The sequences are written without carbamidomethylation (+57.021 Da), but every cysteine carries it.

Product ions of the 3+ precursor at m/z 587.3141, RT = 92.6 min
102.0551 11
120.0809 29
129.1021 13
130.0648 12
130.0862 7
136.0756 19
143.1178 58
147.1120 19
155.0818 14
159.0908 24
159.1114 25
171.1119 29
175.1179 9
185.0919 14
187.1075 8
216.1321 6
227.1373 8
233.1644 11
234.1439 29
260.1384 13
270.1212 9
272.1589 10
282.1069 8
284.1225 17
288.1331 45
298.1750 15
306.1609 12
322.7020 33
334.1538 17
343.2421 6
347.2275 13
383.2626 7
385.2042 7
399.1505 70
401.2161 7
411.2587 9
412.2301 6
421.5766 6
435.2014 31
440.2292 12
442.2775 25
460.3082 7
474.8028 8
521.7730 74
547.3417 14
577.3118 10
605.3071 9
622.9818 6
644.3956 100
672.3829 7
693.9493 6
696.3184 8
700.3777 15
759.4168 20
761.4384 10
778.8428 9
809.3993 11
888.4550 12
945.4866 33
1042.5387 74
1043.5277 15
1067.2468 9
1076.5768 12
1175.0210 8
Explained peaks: y1 +K 147.1120 | y2 +S 234.1439 | y3 +I 347.2275 | y4 +L 460.3082 | y5 +S 547.3417 | y6 +P 644.3956 | y6^2 322.7020 | y7 +D 759.4168 | y8 +E 888.4550 | y9 +G 945.4866 | y10 +P 1042.5387 | y10^2 521.7730 | b2 +GL 171.1119 | b3 +T 272.1589 | b5 +WF 605.3071 | y1-18 129.1021 | y1-17 130.0862 | y2-18 216.1321 | b4-18 440.2292 | b6-18 700.3777 | a2 143.1178 | a5 577.3118 | int PG 155.0818 | int PS 185.0919 | int TW-28 260.1384 | int TW-18 270.1212 | int PGE 284.1225 | int TW 288.1331 | int PSL 298.1750 | int WF-28 306.1609 | int WF 334.1538 | int PGED 399.1505 | int LTW 401.2161 | int PSLI 411.2587 | int TWF 435.2014 | imm(E) 102.0551 | imm(F) 120.0809 | imm(W) 159.0908
Peptide: GLTWFIPGEDPSLISK, 99%
PTMs: none; Calculated mass: 1758.9192 Da; Intensity explained: 78%; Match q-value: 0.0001; Protein's organism: Marchantia polymorpha; Order not shown by the fragments: G1-L2, W4-F5

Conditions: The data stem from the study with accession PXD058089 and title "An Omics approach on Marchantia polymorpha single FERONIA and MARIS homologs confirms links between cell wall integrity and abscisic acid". The sample derives from Marchantia polymorpha. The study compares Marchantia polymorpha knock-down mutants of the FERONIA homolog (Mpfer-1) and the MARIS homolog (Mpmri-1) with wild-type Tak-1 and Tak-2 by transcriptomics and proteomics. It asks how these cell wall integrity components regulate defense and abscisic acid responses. Peptides were generated by digestion with trypsin. Recorded with HCD fragmentation (instrument: Q Exactive Plus).